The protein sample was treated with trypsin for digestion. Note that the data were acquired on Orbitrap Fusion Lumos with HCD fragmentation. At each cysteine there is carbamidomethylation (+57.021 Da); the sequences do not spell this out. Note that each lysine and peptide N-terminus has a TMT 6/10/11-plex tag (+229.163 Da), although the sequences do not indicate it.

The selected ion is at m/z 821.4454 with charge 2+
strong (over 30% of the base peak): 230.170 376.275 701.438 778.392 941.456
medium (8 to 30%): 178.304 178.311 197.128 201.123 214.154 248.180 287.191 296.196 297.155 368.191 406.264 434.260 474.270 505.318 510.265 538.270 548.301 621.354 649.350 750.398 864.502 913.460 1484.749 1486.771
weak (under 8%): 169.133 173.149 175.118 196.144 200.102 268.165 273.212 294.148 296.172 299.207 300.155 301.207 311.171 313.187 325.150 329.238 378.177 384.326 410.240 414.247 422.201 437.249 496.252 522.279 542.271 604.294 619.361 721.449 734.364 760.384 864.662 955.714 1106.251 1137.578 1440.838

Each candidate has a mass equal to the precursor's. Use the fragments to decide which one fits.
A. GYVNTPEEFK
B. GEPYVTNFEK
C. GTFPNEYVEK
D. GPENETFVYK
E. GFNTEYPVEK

Option E. Matching b and y ions: 2 for A, 4 for B, 4 for C, 2 for D and 11 for E.

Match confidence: confident
Interpreted peaks: 376.28 (y1); 505.32 (y2); 701.44 (y4); 864.50 (y5); 287.19 (b1); 434.26 (b2); 548.30 (b3); 649.35 (b4); 778.39 (b5); 941.46 (b6); 1137.58 (b8); 760.38 (b5-H2O); 406.26 (a2); 621.35 (a4); 750.40 (a5); 913.46 (a6); 230.17 (cleaved tag)